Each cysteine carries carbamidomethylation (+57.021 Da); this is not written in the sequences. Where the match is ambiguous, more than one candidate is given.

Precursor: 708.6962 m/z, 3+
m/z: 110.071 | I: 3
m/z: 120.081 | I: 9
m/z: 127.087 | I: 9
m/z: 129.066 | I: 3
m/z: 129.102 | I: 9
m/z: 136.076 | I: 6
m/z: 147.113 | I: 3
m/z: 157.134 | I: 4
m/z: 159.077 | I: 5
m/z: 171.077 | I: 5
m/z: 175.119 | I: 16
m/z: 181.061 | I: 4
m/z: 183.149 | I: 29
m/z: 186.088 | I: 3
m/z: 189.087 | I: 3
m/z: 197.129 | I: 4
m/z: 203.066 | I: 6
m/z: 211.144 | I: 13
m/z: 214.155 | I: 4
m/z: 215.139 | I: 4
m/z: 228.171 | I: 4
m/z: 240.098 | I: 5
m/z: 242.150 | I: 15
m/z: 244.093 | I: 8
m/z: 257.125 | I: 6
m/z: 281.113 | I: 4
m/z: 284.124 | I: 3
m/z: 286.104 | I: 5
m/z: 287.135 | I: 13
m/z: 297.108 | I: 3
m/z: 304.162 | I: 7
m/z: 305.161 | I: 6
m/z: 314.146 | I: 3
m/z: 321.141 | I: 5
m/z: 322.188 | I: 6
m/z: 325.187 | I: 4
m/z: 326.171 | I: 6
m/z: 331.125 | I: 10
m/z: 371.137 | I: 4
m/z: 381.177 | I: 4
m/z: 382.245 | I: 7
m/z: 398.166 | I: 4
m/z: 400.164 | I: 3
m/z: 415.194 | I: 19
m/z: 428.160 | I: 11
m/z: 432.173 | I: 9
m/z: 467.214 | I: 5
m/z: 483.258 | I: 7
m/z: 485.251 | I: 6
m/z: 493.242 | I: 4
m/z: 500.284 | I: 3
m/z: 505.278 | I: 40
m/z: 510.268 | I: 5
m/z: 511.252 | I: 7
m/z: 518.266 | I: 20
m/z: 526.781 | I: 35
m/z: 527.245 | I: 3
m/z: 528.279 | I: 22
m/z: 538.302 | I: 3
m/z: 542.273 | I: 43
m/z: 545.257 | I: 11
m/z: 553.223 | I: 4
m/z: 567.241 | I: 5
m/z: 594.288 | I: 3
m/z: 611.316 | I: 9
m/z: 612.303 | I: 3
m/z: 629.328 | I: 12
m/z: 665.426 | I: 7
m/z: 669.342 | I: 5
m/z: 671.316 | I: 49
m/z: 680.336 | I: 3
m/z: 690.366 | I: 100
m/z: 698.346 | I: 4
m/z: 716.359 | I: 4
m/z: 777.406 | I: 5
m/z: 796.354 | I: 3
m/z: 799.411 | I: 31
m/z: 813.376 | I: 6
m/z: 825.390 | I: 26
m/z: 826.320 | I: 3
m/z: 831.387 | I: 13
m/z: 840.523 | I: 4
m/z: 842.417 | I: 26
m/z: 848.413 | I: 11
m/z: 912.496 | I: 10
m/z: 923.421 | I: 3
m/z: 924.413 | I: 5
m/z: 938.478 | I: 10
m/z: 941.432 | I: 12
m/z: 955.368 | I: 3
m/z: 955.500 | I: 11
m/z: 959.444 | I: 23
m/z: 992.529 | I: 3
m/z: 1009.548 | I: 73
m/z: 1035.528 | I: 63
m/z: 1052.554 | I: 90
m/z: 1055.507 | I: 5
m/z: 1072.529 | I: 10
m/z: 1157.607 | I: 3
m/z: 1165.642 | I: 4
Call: TGQQLTSDQLPIK[+43.0058]EGYFR, 90%
Mods: carbamylation on K13
Explained intensity: 62%
Bond coverage: 16 of 17
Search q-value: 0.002
Protein match: Target of Nesh-SH3 (ABI3BP, Q7Z7G0)
Location: 1017-1034
Protein's organism: Homo sapiens
Residues the ladder does not order: T1-G2
Peak labels:
ion	m/z
y1	175.12
y2	322.19
y3	485.25
y4	542.27
y5	671.32
y6	842.42
y7	955.50
y8	1052.55
y8^2	526.78
y9	1165.64
b2	159.08
b3	287.14
b4	415.19
b5	528.28
b6	629.33
b7	716.36
b8	831.39
b9	959.44
b10	1072.53
y2-17	305.16
y6-17	825.39
y7-17	938.48
y8-17	1035.53
y8-17^2	518.27
b4-17	398.17
b5-18	510.27
b5-17	511.25
b6-18	611.32
b6-17	612.30
b7-18	698.35
b8-18	813.38
b9-18	941.43
b10-17	1055.51
a5	500.28
internal-TS-18	171.08
internal-LP-28	183.15
internal-GQ	186.09
internal-TS	189.09
internal-LT-18	197.13
internal-SD	203.07
internal-LP	211.14
internal-QL-28	214.16
internal-LT	215.14
internal-QL	242.15
internal-DQ	244.09
internal-QQ	257.13
internal-GQQ	314.15
internal-SDQ	331.13
internal-PIK[+43.0058]	382.25
internal-TSDQ	432.17
F immonium	120.08
Y immonium	136.08

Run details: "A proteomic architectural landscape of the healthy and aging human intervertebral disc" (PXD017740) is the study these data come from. Source species: Homo sapiens. The sample: material: intervertebral disc; extract: 4M guanidine hydrochloride extract, tryptic peptides; fraction: high pH reversed-phase fraction 2. Enzyme: trypsin. These are HCD spectra acquired on Orbitrap Fusion Lumos.